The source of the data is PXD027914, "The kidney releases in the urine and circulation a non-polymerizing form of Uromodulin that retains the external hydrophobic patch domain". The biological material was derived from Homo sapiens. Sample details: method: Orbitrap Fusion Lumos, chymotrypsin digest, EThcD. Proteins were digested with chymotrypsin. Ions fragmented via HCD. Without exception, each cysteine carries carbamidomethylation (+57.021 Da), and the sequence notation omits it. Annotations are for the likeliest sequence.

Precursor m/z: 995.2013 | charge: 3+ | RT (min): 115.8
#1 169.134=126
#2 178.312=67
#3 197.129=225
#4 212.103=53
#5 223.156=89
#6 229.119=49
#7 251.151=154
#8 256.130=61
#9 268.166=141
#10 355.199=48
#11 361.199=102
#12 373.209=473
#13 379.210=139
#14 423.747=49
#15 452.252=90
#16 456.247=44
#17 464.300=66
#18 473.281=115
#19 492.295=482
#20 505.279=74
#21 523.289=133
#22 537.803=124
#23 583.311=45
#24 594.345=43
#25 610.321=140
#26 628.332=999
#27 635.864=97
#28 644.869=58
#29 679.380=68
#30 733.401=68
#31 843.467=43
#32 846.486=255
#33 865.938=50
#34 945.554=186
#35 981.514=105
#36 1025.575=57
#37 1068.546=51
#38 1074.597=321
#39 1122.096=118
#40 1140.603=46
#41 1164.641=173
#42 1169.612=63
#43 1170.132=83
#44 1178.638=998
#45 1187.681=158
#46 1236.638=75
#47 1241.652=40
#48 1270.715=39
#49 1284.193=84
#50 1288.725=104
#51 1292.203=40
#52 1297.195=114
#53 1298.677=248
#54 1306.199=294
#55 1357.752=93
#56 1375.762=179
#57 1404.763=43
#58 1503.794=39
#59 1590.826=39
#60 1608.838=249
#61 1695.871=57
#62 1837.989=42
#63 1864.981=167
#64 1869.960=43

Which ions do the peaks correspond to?
y4+: 373.209
y7+ +PGT: 628.332
y11+: 1025.575
y12+ +D: 1140.603
y13+ +T: 1241.652
y14+ +G: 1298.677
y17+ +PNV: 1608.838
y18+ +S: 1695.871
b2+ +HI: 251.151
b3+ +Q: 379.210
b4+ +I: 492.295
b7+ +PSG: 733.401
b8+ +I: 846.486
b8++: 423.747
b9+ +V: 945.554
b9++: 473.281
b10+ +E: 1074.597
b10++: 537.803
b11+ +I: 1187.681
b11++: 594.345
b12+ +T: 1288.725
b12++: 644.869
b13+ +S: 1375.762
b16++ +PNV: 843.467
b22++: 1122.096
b23++ +L: 1178.638
b26++ +PGT: 1306.199
y4-H2O+: 355.199
y5-H2O+: 456.247
y7-H2O+: 610.321
y17-H2O+: 1590.826
b3-H2O+: 361.199
b12-H2O+: 1270.715
b12-H2O++: 635.864
b13-H2O+: 1357.752
b13-H2O++: 679.380
b23-NH3++: 1170.132
b26-H2O++: 1297.195
a2+: 223.156
a4+: 464.300
int(PV-CO): 169.134
int(PV): 197.129
int(PN): 212.103
int(VE): 229.119
int(PGT): 256.130
int(LPG): 268.166
int(PGTPV): 452.252
int(PGTPVA): 523.289
int(PSGIVE): 583.311

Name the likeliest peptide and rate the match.
HIQIPSGIVEITSPNVGTDGRALPGTPVAS
Reliability: secure

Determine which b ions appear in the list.
b2, b3, b4, b7, b8, b9, b10, b11, b12, b13, b16, b22, b23 and b26.

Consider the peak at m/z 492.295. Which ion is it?
For m/z 492.295, the assignment is b4+: the first 4 residues (HIQI), charge 1+.

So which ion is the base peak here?
The ion at m/z 628.332 is y7+, corresponding to the last 7 residues (PGTPVAS), charge 1+.

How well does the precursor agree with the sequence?
The calculated m/z equals 995.1998; accordingly, the error equals +1.5 ppm.